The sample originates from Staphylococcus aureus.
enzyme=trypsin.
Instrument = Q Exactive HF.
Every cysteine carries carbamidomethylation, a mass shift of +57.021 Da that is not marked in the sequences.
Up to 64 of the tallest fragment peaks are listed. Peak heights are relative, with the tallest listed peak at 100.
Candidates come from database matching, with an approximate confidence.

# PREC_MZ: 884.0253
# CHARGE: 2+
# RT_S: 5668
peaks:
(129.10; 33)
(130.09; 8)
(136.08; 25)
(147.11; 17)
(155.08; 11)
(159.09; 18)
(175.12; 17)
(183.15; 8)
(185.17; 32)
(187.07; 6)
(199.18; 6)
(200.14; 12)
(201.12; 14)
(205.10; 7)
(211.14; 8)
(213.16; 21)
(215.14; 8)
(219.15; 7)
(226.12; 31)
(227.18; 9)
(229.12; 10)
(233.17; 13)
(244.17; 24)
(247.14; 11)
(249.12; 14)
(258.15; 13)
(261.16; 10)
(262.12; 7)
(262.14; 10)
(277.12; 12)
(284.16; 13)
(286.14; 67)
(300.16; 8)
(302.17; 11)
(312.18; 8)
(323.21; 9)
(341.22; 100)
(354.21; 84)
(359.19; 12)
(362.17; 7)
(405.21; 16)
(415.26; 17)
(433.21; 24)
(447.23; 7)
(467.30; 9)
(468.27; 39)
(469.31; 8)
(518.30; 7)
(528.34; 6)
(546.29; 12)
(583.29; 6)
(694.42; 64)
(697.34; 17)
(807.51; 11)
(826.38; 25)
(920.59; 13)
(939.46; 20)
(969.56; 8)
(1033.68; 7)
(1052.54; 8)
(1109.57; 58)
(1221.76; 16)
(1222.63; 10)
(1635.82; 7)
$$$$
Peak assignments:
- y(1)-H2O, 129.10
- y(1)-NH3, 130.09
- y(1), 147.11
- b(2), 187.07
- internal-PGA, 226.12
- y(2), 244.17
- a(3), 258.15
- internal-IST-H2O, 284.16
- b(3), 286.14
- internal-IST, 302.17
- y(3)-H2O, 323.21
- y(3), 341.22
- internal-PGAK, 354.21
- internal-DVF, 362.17
- a(4), 405.21
- internal-ISTI, 415.26
- b(4), 433.21
- y(4), 469.31
- a(5), 518.30
- b(5), 546.29
- y(7), 694.42
- y(8), 807.51
- y(9), 920.59
- y(10), 1033.68
- y(12), 1221.76
Likeliest peptide: ADVFISTILIPGAKPPK
Conf.: 99%
Modifications: none
Formula: C84H139N19O22
Monoisotopic mass: 1766.0342 Da
Error: +1.0 ppm
Matched intensity: 53%
Backbone bonds with an ion: 12 of 16
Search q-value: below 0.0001
Source protein: Alanine dehydrogenase 1 (ald1, P63478)
Protein positions: 233-249
Organism: Staphylococcus aureus
Residues the ladder does not order: A1-D2, S6-T7, P11-A13